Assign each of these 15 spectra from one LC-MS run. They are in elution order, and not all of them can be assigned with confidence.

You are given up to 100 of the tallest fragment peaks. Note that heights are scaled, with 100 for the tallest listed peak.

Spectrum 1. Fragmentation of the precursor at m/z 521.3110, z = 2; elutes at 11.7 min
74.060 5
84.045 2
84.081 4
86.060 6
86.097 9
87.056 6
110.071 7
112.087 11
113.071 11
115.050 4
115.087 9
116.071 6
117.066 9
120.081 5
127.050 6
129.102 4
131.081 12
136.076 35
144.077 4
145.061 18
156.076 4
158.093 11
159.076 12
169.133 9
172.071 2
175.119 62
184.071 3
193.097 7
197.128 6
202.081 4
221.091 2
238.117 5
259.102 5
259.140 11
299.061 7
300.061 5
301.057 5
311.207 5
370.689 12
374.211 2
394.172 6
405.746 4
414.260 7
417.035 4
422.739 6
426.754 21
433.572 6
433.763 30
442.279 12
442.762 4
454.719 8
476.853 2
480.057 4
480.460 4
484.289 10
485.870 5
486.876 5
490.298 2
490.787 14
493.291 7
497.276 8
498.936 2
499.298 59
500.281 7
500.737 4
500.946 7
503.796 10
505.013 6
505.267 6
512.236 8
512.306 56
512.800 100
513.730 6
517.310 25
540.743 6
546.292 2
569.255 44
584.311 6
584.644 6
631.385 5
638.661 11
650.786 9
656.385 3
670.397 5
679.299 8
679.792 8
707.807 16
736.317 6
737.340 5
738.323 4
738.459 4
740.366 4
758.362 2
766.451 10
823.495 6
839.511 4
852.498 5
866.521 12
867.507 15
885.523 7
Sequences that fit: {"GTPVR[+14.0157]GAITR": "fairly confident"}
Chemical formula: C44H80N16O13 | Protein match: KH domain-containing, RNA-binding, signal transduction-associated protein 1 (KHDRBS1, Q07666) | Order not fixed by the main ion series: G1-T2, P3-R5, G6-I8
Ion assignments:
  175.119 y1
  517.310 y5
  442.279 y8^2
  159.076 b2
  766.451 b8
  867.507 b9
  158.093 y1-NH3
  259.140 y2-NH3
  499.298 y5-H2O
  500.281 y5-NH3
  670.397 y6-NH3
  866.521 y8-NH3
  433.763 y8-NH3^2
  484.289 y9-NH3^2
  238.117 b3-H2O
  131.081 a2
  738.459 a8
  839.511 a9
  512.306 prec-H2O^2
  512.800 prec-NH3^2
  169.133 internal-PV-CO
  197.128 internal-PV
  74.060 imm T
  86.097 imm L/I
  112.087 imm R-NH3

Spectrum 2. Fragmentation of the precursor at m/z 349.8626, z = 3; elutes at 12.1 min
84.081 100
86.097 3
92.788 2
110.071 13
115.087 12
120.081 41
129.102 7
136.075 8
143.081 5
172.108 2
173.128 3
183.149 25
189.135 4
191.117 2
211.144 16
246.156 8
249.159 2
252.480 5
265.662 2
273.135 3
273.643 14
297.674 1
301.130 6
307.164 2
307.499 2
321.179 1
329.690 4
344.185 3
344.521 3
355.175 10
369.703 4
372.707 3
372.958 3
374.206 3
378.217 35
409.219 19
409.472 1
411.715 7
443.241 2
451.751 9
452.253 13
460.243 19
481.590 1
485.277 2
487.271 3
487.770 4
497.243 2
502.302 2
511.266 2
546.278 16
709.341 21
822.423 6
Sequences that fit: {"KPLYHYGR[+14.0157]": "confident"}
Chemical formula: C50H74N14O11 | Protein match: Misshapen-like kinase 1 (MINK1, Q8N4C8) | Order not fixed by the main ion series: none
Ion assignments:
  189.135 y1
  246.156 y2
  409.219 y3
  546.278 y4
  273.643 y4^2
  709.341 y5
  355.175 y5^2
  822.423 y6
  411.715 y6^2
  460.243 y7^2
  307.164 y7^3
  502.302 b4
  172.108 y1-NH3
  485.277 b4-NH3
  344.185 prec-NH3^3
  374.206 internal-PLY
  511.266 internal-PLYH
  84.081 imm K-NH3
  86.097 imm L/I
  110.071 imm H
  136.075 imm Y
  344.521 prec-NH3^3 iso1

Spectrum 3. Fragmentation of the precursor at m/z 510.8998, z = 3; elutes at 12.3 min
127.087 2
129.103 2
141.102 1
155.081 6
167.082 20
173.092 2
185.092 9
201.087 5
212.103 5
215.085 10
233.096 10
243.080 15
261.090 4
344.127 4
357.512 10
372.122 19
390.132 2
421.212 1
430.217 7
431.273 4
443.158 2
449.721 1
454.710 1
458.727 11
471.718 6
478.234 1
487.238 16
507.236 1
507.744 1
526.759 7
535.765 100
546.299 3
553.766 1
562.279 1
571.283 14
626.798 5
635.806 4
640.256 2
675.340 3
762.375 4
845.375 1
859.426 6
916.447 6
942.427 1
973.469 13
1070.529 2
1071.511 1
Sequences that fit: {"EMEAPGGPSEDR[+14.0157]GGK": "confident"}
Chemical formula: C61H99N19O25S | Protein match: pre-mRNA 3' end processing protein WDR33 (WDR33, Q9C0J8) | Order not fixed by the main ion series: E1-M2, R12-K15
Ion assignments:
  431.273 y4
  546.299 y5
  675.340 y6
  762.375 y7
  859.426 y8
  430.217 y8^2
  916.447 y9
  458.727 y9^2
  973.469 y10
  487.238 y10^2
  1070.529 y11
  535.765 y11^2
  571.283 y12^2
  635.806 y13^2
  261.090 b2
  390.132 b3
  129.103 y1-H2O
  421.212 y8-H2O^2
  449.721 y9-H2O^2
  478.234 y10-H2O^2
  526.759 y11-H2O^2
  562.279 y12-H2O^2
  626.798 y13-H2O^2
  243.080 b2-H2O
  372.122 b3-H2O
  443.158 b4-H2O
  233.096 a2
  127.087 internal-PG-CO
  155.081 internal-PG
  167.082 internal-PS-H2O
  173.092 internal-EA-CO
  185.092 internal-PS
  201.087 internal-EA
  212.103 internal-PGG

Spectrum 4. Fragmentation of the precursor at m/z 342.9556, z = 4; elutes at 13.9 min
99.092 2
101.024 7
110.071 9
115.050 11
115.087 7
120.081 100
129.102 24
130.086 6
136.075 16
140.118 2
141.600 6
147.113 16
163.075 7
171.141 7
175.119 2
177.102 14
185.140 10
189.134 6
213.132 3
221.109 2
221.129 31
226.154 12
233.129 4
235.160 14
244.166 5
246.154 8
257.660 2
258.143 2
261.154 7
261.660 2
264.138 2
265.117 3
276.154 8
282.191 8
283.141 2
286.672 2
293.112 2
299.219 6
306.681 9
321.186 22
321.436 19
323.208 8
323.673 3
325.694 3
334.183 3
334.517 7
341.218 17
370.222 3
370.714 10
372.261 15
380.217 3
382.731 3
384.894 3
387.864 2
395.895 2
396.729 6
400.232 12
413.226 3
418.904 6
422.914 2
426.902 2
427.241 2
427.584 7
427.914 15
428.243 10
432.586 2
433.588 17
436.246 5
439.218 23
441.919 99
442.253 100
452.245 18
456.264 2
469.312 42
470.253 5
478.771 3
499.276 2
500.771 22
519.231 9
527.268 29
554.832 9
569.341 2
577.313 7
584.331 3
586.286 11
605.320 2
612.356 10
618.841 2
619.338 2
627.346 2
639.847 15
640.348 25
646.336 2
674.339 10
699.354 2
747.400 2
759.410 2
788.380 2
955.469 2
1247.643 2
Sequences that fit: none found

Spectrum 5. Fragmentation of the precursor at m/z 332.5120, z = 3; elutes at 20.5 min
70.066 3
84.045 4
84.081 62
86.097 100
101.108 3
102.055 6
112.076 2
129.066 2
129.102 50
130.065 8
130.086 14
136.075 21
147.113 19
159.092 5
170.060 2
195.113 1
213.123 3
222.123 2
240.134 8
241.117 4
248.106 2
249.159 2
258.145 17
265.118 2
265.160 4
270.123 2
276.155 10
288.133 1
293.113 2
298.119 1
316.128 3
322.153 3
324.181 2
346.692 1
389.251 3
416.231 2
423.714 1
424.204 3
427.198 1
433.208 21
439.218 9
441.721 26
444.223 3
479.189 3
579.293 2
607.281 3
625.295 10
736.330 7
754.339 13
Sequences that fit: {"IKEWYEK": "confident"}
Chemical formula: C48H70N10O13 | Protein match: Keratin, type I cytoskeletal 10 (KRT10, P13645) | Order not fixed by the main ion series: none
Ion assignments:
  147.113 y1
  276.155 y2
  439.218 y3
  625.295 y4
  754.339 y5
  441.721 y6^2
  129.102 y1-H2O
  130.086 y1-NH3
  258.145 y2-H2O
  607.281 y4-H2O
  736.330 y5-H2O
  433.208 y6-NH3^2
  265.118 internal-YE-CO
  288.133 internal-EW-CO
  293.113 internal-YE
  298.119 internal-EW-H2O
  316.128 internal-EW
  444.223 internal-KEW
  479.189 internal-EWY
  84.045 imm E-H2O
  84.081 imm K-NH3
  86.097 imm L/I
  101.108 imm K
  102.055 imm E
  136.075 imm Y
  159.092 imm W

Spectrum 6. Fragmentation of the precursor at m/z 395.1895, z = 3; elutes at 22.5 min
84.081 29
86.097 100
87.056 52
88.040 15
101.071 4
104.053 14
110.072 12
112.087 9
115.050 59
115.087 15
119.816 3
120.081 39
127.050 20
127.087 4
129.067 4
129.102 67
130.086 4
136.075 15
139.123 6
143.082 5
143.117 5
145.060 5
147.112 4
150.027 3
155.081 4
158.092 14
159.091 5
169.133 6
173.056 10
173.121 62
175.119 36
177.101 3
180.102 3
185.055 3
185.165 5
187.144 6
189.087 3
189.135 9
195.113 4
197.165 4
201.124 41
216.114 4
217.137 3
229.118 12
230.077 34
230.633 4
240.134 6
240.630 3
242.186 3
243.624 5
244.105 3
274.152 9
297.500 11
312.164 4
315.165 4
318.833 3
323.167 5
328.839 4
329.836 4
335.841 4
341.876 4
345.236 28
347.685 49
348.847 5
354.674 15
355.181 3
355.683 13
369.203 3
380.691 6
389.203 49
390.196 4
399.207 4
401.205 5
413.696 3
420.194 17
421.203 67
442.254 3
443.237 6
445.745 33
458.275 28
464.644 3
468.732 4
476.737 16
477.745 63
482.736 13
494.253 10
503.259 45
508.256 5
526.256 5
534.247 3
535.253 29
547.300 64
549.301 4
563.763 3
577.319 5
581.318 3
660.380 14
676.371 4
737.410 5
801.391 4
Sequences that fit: {"GGDLM[+15.9949]AYDR[+14.0157]R": "confident"}
Chemical formula: C48H78N16O17S | Protein match: Heterogeneous nuclear ribonucleoprotein K (HNRNPK, P61978) | Order not fixed by the main ion series: none
Ion assignments:
  175.119 y1
  345.236 y2
  173.121 y2^2
  230.633 y3^2
  312.164 y4^2
  347.685 y5^2
  421.203 y6^2
  477.745 y7^2
  318.833 y7^3
  535.253 y8^2
  563.763 y9^2
  115.050 b2
  230.077 b3
  158.092 y1-NH3
  442.254 y3-H2O
  443.237 y3-NH3
  389.203 y6-CH4SO^2
  445.745 y7-CH4SO^2
  468.732 y7-H2O^2
  503.259 y8-CH4SO^2
  526.256 y8-H2O^2
  87.056 a2
  145.060 internal-GD-CO
  173.056 internal-GD
  201.124 internal-DL-CO
  229.118 internal-DL
  86.097 imm L/I
  88.040 imm D
  104.053 imm M
  112.087 imm R-NH3
  136.075 imm Y

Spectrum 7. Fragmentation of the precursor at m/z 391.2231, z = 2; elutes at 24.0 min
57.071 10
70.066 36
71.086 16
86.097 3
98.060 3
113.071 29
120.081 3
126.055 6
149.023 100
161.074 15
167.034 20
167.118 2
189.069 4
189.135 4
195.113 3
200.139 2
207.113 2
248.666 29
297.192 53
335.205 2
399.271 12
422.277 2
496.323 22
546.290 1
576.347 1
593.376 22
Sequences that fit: {"GMPPPLR[+14.0157]": "leaning"}
Ion assignments:
  189.135 y1
  399.271 y3
  496.323 y4
  248.666 y4^2
  593.376 y5
  297.192 y5^2
  189.069 b2
  576.347 y5-NH3
  161.074 a2
  167.118 internal-PP-CO
  195.113 internal-PP
  70.066 imm P
  86.097 imm L/I

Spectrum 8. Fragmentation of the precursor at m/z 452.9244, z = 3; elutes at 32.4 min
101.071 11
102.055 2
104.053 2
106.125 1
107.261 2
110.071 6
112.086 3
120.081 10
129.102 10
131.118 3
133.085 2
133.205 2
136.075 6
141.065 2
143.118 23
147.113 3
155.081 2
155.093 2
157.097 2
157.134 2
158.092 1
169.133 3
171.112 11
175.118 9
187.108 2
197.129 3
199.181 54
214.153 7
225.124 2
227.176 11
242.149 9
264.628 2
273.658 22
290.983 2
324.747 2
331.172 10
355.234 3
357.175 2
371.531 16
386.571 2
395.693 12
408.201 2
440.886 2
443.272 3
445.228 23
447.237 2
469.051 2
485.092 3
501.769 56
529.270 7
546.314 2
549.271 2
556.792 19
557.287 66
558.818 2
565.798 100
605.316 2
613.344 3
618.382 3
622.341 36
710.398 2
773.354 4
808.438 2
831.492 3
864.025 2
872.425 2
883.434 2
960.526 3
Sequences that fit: {"LLQLVEDR[+14.0157]GSGR": "confident"}
Chemical formula: C57H101N19O19 | Protein match: Probable ATP-dependent RNA helicase DDX5 (DDX5, P17844) | Order not fixed by the main ion series: R8-G11
Ion assignments:
  175.118 y1
  546.314 y5
  273.658 y5^2
  331.172 y6^2
  395.693 y7^2
  445.228 y8^2
  501.769 y9^2
  565.798 y10^2
  622.341 y11^2
  227.176 b2
  355.234 b3
  158.092 y1-NH3
  773.354 y7-NH3
  872.425 y8-NH3
  556.792 y10-H2O^2
  557.287 y10-NH3^2
  199.181 a2
  214.153 internal-LQ-CO
  242.149 internal-LQ
  101.071 imm Q
  102.055 imm E
  112.086 imm R-NH3

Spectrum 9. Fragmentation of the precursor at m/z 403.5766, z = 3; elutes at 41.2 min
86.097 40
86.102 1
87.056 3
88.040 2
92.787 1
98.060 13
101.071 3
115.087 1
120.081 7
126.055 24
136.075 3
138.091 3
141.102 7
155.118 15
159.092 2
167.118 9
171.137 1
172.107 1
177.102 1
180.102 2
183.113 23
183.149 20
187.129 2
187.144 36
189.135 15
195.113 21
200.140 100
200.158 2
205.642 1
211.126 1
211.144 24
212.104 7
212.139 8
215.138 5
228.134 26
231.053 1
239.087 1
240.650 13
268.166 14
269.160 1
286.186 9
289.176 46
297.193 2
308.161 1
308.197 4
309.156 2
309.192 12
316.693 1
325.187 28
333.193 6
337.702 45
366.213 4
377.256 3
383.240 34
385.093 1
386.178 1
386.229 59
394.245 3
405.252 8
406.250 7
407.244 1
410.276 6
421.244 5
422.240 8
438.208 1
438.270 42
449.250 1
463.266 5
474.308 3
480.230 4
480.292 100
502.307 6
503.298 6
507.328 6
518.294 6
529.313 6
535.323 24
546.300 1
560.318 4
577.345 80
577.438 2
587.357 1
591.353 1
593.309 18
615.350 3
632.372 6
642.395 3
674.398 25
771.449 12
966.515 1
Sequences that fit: {"NLPLPPPPPPR[+14.0157]": "confident"}
Chemical formula: C58H93N15O13 | Protein match: Heterogeneous nuclear ribonucleoprotein K (HNRNPK, P61978) | Order not fixed by the main ion series: N1-L2
Ion assignments:
  189.135 y1
  286.186 y2
  383.240 y3
  480.292 y4
  240.650 y4^2
  577.345 y5
  289.176 y5^2
  674.398 y6
  337.702 y6^2
  771.449 y7
  386.229 y7^2
  228.134 b2
  325.187 b3
  438.270 b4
  535.323 b5
  632.372 b6
  172.107 y1-NH3
  269.160 y2-NH3
  366.213 y3-NH3
  463.266 y4-NH3
  560.318 y5-NH3
  308.161 b3-NH3
  421.244 b4-NH3
  518.294 b5-NH3
  615.350 b6-NH3
  87.056 a1
  200.140 a2
  297.193 a3
  410.276 a4
  507.328 a5
  167.118 internal-PP-CO
  183.149 internal-LP-CO
  195.113 internal-PP
  211.144 internal-LP
  308.197 internal-PLP
  405.252 internal-PLPP
  86.097 imm L/I

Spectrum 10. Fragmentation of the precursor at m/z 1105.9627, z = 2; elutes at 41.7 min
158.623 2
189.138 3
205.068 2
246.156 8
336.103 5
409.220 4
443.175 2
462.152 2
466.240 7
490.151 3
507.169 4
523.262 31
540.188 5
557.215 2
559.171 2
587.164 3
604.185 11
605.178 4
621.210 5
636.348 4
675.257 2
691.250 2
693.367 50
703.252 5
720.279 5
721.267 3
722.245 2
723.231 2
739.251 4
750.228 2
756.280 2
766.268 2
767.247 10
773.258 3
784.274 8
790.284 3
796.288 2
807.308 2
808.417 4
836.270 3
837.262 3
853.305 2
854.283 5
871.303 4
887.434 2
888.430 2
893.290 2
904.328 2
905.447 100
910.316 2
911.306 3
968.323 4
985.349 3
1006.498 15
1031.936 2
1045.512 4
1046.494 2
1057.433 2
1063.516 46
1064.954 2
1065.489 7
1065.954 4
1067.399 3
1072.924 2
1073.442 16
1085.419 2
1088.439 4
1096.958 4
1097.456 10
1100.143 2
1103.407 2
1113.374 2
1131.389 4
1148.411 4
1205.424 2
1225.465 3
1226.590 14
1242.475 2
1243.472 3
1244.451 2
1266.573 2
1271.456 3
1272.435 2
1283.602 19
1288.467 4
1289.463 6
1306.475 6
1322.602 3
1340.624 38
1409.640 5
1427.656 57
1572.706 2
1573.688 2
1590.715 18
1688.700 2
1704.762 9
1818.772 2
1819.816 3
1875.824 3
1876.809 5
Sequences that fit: {"MGM[+15.9949]GNNYSGGYGTPDGLGGYGR[+14.0157]": "tentative", "M[+15.9949]GMGNNYSGGYGTPDGLGGYGR[+14.0157]": "tentative"}
The peaks do not settle the modification site.
Protein match: Heterogeneous nuclear ribonucleoprotein H3 (HNRNPH3, P31942)
Ion assignments (best match):
  246.156 y2
  409.220 y3
  466.240 y4
  523.262 y5
  636.348 y6
  693.367 y7
  905.447 y9
  1006.498 y10
  1063.516 y11
  1226.590 y12
  1283.602 y13
  1340.624 y14
  1427.656 y15
  1590.715 y16
  1704.762 y17
  1875.824 y19
  336.103 b3
  507.169 b5
  621.210 b6
  784.274 b7
  871.303 b8
  985.349 b10
  1148.411 b11
  1205.424 b12
  1306.475 b13
  887.434 y9-H2O
  1045.512 y11-H2O
  1046.494 y11-NH3
  1266.573 y13-NH3
  1322.602 y14-H2O
  1409.640 y15-H2O
  1572.706 y16-H2O
  1573.688 y16-NH3
  1031.936 y21-NH3^2
  557.215 b6-CH4SO
  604.185 b6-NH3
  720.279 b7-CH4SO
  766.268 b7-H2O
  767.247 b7-NH3
  807.308 b8-CH4SO
  854.283 b8-NH3
  910.316 b9-H2O
  911.306 b9-NH3
  968.323 b10-NH3
  1131.389 b11-NH3
  1242.475 b13-CH4SO
  1288.467 b13-H2O
  1289.463 b13-NH3
  756.280 a7
  1096.958 prec-H2O^2
  1097.456 prec-NH3^2
  888.430 y9-H2O iso1

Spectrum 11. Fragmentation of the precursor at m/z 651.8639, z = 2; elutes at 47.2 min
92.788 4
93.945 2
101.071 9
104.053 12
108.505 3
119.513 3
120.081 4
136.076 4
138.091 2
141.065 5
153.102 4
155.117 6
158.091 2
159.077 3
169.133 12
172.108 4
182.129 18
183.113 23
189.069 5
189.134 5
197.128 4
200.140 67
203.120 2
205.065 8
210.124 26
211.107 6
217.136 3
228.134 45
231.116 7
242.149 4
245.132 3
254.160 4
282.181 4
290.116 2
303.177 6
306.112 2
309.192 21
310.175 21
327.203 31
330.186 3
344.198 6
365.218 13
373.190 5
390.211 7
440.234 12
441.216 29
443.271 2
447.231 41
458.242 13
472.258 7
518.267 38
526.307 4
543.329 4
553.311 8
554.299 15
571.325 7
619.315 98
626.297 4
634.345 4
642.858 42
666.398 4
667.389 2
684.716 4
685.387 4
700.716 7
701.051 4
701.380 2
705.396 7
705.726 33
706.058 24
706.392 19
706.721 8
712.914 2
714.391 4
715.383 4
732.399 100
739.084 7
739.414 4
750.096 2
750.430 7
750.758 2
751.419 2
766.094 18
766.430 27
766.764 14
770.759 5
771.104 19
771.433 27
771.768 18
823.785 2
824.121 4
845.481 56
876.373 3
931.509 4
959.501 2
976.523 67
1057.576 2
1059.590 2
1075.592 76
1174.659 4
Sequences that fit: {"QVVMLLTAGSGGR[+14.0157]": "confident"}
Chemical formula: C55H99N17O17S | Protein match: ATP-dependent RNA helicase DHX33 (DHX33, Q9H6R0) | Order not fixed by the main ion series: none
Ion assignments:
  189.134 y1
  303.177 y3
  390.211 y4
  447.231 y5
  518.267 y6
  619.315 y7
  732.399 y8
  845.481 y9
  976.523 y10
  1075.592 y11
  1174.659 y12
  228.134 b2
  327.203 b3
  458.242 b4
  571.325 b5
  1057.576 b11
  172.108 y1-NH3
  714.391 y8-H2O
  959.501 y10-NH3
  210.124 b2-H2O
  211.107 b2-NH3
  309.192 b3-H2O
  310.175 b3-NH3
  440.234 b4-H2O
  441.216 b4-NH3
  553.311 b5-H2O
  554.299 b5-NH3
  666.398 b6-H2O
  667.389 b6-NH3
  101.071 a1
  200.140 a2
  543.329 a5
  642.858 prec-H2O^2
  203.120 internal-VM-CO
  217.136 internal-ML-CO
  231.116 internal-VM
  245.132 internal-ML
  330.186 internal-VVM
  344.198 internal-VML
  443.271 internal-VVML
  104.053 imm M

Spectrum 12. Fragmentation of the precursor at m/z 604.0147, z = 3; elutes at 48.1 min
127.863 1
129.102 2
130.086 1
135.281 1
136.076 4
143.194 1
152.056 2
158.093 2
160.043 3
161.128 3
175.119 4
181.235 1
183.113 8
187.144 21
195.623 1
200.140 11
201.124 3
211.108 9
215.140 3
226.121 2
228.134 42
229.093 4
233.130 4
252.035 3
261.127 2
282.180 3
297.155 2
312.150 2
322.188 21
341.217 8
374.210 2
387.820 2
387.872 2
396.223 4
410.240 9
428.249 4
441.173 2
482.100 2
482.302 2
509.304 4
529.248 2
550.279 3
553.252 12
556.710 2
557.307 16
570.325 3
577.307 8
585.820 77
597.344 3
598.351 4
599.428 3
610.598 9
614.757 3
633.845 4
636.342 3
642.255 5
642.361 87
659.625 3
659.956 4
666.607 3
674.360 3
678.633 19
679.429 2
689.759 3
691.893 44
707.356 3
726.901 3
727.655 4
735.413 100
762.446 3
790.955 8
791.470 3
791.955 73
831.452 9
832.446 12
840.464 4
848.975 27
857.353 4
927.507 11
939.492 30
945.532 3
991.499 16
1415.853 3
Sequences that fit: {"INLSVLGPATR[+14.0157]GSQGLGR": "confident"}
Chemical formula: C77H136N26O24 | Protein match: Probable ATP-dependent RNA helicase DHX34 (DHX34, Q14147) | Order not fixed by the main ion series: P8-A9, T10-R11, G12-G17
Ion assignments:
  175.119 y1
  674.360 y7
  945.532 y9
  557.307 y11^2
  585.820 y12^2
  642.361 y13^2
  691.893 y14^2
  735.413 y15^2
  791.955 y16^2
  848.975 y17^2
  228.134 b2
  341.217 b3
  428.249 b4
  158.093 y1-NH3
  927.507 y9-H2O
  577.307 y12-NH3^2
  633.845 y13-NH3^2
  726.901 y15-NH3^2
  840.464 y17-NH3^2
  211.108 b2-NH3
  410.240 b4-H2O
  509.304 b5-H2O
  200.140 a2
  183.113 internal-LS-H2O
  201.124 internal-LS
  226.121 internal-GPA

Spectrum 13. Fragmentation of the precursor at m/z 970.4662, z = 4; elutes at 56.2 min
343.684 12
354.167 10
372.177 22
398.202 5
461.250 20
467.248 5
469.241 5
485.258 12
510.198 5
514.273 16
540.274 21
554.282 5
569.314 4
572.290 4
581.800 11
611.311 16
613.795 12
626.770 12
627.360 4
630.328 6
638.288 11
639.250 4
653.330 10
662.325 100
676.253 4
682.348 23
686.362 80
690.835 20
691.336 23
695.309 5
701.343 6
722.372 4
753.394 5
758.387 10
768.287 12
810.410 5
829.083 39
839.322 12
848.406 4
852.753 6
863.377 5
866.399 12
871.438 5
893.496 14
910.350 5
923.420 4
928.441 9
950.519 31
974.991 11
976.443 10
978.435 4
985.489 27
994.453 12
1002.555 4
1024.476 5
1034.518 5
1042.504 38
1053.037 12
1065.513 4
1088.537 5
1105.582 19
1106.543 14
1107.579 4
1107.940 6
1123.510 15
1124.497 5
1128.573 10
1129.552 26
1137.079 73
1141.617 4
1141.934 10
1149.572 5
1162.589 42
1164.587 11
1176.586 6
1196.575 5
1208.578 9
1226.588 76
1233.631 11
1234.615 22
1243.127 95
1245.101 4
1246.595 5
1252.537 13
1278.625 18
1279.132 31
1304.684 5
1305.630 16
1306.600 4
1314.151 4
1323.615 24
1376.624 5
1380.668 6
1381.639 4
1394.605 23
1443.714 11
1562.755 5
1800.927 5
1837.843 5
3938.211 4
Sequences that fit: {"EELLSFM[+15.9949]GAEEAAPDPAGVGR[+14.0157]GGGVAGPPSGGGGQPQWQK": "confident"}
Chemical formula: C167H256N48O57S | Protein match: SH2B adapter protein 1 (SH2B1, Q9NRF2) | Order not fixed by the main ion series: E1-L3, F6-M7, P14-D15, G18-V19, G20-A26, G34-Q35, P36-Q37, W38-K40
Ion assignments:
  461.250 y3
  686.362 y5
  343.684 y5^2
  871.438 y7
  985.489 y9
  1042.504 y10
  1129.552 y11
  1226.588 y12
  613.795 y12^2
  662.325 y13^2
  1380.668 y14
  690.835 y14^2
  974.991 y21^2
  1053.037 y23^2
  1088.537 y24^2
  1137.079 y25^2
  758.387 y25^3
  1243.127 y27^2
  829.083 y27^3
  852.753 y28^3
  1314.151 y29^2
  372.177 b3
  485.258 b4
  572.290 b5
  866.399 b7
  923.420 b8
  994.453 b9
  1123.510 b10
  1252.537 b11
  1394.605 b13
  1278.625 b27^2
  1208.578 y12-H2O
  1305.630 y13-H2O
  1306.600 y13-NH3
  653.330 y13-H2O^2
  1128.573 y25-NH3^2
  1234.615 y27-NH3^2
  354.167 b3-H2O
  467.248 b4-H2O
  554.282 b5-H2O
  701.343 b6-H2O
  976.443 b9-H2O
  1376.624 b13-H2O
  691.336 y14^2 iso1
  1279.132 b27^2 iso1

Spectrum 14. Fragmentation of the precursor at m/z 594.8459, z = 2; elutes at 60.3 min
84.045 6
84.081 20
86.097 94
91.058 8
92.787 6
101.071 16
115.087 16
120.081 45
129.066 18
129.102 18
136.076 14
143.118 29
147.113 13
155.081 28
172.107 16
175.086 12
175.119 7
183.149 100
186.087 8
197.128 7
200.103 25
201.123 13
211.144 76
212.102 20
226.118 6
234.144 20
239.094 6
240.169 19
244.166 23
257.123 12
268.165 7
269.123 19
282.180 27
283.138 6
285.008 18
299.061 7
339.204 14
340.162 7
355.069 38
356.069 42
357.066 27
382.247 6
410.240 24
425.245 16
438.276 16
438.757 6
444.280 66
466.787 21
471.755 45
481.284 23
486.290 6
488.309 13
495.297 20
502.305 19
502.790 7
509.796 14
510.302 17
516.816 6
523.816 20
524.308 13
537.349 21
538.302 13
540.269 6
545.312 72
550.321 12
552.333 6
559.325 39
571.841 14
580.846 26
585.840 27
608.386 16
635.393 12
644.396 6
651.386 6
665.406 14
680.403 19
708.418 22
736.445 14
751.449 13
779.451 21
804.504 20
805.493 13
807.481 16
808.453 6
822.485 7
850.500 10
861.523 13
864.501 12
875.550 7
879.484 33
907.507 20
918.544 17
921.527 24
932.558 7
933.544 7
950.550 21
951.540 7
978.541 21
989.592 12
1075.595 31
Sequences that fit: {"LAPGAPR[+14.0157]GNPPK": "tentative"}
Ion assignments:
  147.113 y1
  244.166 y2
  779.451 y7
  850.500 y8
  907.507 y9
  502.790 y10^2
  1075.595 y11
  538.302 y11^2
  282.180 b3
  339.204 b4
  410.240 b5
  129.102 y1-H2O
  382.247 a5
  585.840 prec-H2O^2
  84.081 imm K-NH3
  86.097 imm L/I

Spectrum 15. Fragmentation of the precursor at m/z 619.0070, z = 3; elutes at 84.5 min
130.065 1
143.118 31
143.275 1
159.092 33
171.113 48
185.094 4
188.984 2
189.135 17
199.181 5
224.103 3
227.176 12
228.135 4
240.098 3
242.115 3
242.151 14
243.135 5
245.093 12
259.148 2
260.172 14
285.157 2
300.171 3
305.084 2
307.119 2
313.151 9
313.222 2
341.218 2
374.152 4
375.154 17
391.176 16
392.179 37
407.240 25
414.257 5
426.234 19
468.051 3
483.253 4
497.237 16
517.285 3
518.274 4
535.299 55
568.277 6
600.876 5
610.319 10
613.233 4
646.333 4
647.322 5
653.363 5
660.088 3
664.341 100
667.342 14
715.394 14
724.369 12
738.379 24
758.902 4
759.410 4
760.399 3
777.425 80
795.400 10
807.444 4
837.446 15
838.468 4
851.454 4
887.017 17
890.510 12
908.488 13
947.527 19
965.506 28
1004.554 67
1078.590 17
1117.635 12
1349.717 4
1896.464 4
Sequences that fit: {"AVAPSPSGAIGGLLEQFAR[+14.0157]": "confident"}
Chemical formula: C83H135N23O25 | Protein match: Phosphatidylinositol-3,5-bisphosphate 3-phosphatase MTMR14 (MTMR14, Q8NCE2) | Order not fixed by the main ion series: A1-V2, P6-S7
Ion assignments:
  189.135 y1
  260.172 y2
  407.240 y3
  535.299 y4
  664.341 y5
  777.425 y6
  890.510 y7
  947.527 y8
  1004.554 y9
  1117.635 y10
  715.394 y14^2
  758.902 y15^2
  807.444 y16^2
  171.113 b2
  242.151 b3
  426.234 b5
  610.319 b7
  667.342 b8
  738.379 b9
  851.454 b10
  908.488 b11
  965.506 b12
  1078.590 b13
  517.285 y4-H2O
  518.274 y4-NH3
  646.333 y5-H2O
  647.322 y5-NH3
  759.410 y6-H2O
  760.399 y6-NH3
  143.118 a2
  185.094 internal-PS
  199.181 internal-LL-CO
  224.103 internal-PSG-H2O
  227.176 internal-LL
  228.135 internal-IGG
  242.115 internal-PSG
  243.135 internal-LE
  313.151 internal-PSGA
  341.218 internal-IGGL
  497.237 internal-PSPSGA

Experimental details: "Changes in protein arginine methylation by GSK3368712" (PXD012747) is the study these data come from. Sampled organism(s): Homo sapiens. The proteins were cleaved with trypsin. The fragmentation method was HCD.